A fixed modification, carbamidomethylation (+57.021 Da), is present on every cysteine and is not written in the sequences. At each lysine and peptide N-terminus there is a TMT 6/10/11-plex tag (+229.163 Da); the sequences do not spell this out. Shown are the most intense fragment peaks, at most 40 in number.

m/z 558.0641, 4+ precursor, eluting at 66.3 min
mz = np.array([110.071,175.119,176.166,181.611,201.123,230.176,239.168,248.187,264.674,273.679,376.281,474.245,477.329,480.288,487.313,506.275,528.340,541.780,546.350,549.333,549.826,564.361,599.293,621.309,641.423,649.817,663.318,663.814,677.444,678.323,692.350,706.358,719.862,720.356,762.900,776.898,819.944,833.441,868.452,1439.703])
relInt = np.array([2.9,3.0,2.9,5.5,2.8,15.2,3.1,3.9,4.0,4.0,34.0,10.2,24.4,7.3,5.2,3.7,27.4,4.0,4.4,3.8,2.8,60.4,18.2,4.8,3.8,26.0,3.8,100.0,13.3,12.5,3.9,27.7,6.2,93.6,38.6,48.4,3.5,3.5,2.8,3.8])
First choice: EDFAAYRDELIISTK
Certainty: almost certain
PTMs: only the fixed ones
Formula: C95[13C]8H163N21[15N]2O31
Error: +8.0 ppm
Share of listed intensity explained: 68%
Bonds covered: 11 of 14
Measured neutral mass: 2228.227 Da
Explained peaks: 201.12 is int(IS), 239.17 is y2++, 273.68 is y3-H2O++, 376.28 is y1+, 474.25 is b2+, 477.33 is y2+, 541.78 is b7++, 546.35 is y3-H2O+, 564.36 is y3+, 599.29 is b8++, 621.31 is b3+, 663.81 is b9++, 677.44 is y4+, 692.35 is b4+, 720.36 is b10++, 776.90 is b11++, 833.44 is b12++, 868.45 is b13-NH3++, 1439.70 is b10+

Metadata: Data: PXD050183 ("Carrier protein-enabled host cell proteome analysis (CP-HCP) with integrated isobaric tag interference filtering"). Derived from Escherichia coli. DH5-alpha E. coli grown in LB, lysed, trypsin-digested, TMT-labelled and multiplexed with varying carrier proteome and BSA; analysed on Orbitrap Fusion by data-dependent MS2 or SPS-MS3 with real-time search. Conditions of this sample: strain: DH5-alpha; material: cell lysate digest; medium: LB broth. Cleaved with trypsin. Fragment spectra were generated by HCD and measured on Orbitrap Fusion.